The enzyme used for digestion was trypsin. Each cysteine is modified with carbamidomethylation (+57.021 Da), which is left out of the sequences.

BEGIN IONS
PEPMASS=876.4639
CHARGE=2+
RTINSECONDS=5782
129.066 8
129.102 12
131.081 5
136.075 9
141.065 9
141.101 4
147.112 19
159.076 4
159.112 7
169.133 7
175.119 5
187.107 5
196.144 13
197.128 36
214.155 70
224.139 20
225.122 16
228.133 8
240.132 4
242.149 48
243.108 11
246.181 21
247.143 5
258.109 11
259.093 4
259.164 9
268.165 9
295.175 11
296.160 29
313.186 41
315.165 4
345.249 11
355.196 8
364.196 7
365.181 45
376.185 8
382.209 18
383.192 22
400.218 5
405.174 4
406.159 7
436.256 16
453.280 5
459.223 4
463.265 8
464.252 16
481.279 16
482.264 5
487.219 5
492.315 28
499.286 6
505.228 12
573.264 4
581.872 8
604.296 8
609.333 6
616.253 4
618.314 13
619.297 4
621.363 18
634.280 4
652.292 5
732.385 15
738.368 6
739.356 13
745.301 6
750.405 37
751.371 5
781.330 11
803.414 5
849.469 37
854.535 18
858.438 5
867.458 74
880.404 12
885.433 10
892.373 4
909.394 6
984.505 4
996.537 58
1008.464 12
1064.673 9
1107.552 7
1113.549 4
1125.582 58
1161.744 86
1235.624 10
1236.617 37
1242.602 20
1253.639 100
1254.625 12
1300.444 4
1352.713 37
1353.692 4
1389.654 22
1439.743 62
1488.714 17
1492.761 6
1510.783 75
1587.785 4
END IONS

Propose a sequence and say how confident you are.
QLASVQEFVEEFVVK 0.99

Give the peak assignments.
y10 at 1253.639; y13 at 1510.783; prec-H2O++ at 867.458; a2 at 214.155; y12 at 1439.743; y8 at 996.537; y9 at 1125.582; b2 at 242.149; b3 at 313.186; y7 at 849.469; y6 at 750.405; y10-NH3 at 1236.617; y11 at 1352.713; b3-NH3 at 296.160; y4 at 492.315; b12-H2O at 1389.654; b4-NH3 at 383.192; y2 at 246.181; b2-H2O at 224.139; b11-H2O at 1242.602; y1 at 147.112; b4-H2O at 382.209; y5 at 621.363; b5-H2O at 481.279; b2-NH3 at 225.122; y6-H2O at 732.385; y10-H2O++ at 618.314; b7-NH3 at 739.356; y1-H2O at 129.102; internal EFVE at 505.228; b3-H2O at 295.175; y3 at 345.249; internal QE at 258.109; y10-H2O at 1235.624; internal AS-H2O at 141.065; internal EFV at 376.185; internal VQ at 228.133; internal EEF at 406.159; internal SV-CO at 159.112; b6-H2O at 609.333; y13-H2O at 1492.761; b5 at 499.286; b4 at 400.218; b5-NH3 at 482.264; internal FV at 247.143; internal AS-CO at 131.081; internal SV at 187.107; b9-H2O at 984.505; internal QEF at 405.174; internal SVQ at 315.165; internal EE at 259.093; b10-H2O at 1113.549; internal AS at 159.076

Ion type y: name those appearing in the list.
y1, y2, y3, y4, y5, y6, y7, y8, y9, y10, y11, y12 and y13.

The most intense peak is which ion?
That peak, m/z 1253.639, is y10: the last 10 residues (QEFVEEFVVK), charge 1+.